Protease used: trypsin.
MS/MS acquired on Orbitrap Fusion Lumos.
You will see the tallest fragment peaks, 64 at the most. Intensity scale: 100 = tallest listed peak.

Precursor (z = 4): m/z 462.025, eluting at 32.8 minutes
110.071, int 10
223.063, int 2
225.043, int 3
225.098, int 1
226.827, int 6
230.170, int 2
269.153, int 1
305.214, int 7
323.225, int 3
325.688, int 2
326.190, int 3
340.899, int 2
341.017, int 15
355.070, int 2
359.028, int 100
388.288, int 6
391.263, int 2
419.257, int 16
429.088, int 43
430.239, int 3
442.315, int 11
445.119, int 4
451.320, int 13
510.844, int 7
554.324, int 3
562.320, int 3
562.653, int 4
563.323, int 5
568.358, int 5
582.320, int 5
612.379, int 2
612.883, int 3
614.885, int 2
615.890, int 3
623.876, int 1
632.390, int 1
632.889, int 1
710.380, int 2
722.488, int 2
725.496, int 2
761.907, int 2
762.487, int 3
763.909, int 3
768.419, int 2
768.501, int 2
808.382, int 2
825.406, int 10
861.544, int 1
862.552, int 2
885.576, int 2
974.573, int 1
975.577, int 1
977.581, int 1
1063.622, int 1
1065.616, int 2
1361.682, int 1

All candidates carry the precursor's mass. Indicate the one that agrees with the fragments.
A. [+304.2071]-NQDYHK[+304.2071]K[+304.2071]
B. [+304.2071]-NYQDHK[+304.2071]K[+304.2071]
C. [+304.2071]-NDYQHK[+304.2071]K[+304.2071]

B

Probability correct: 99%
Assigned peaks:
- b1, 419.26
- y1, 451.32
- y2^2, 442.32
- imm H, 110.07
- b4, 825.41
- whole tag, 305.21
- y3^2, 510.84
- b2, 582.32
- y4^2, 568.36
- a2, 554.32
- b3, 710.38
- b4-17, 808.38
- y3^3, 340.90
- a1, 391.26
- y5^2 isotope, 632.89
- y5^2, 632.39
- y5-17^2, 623.88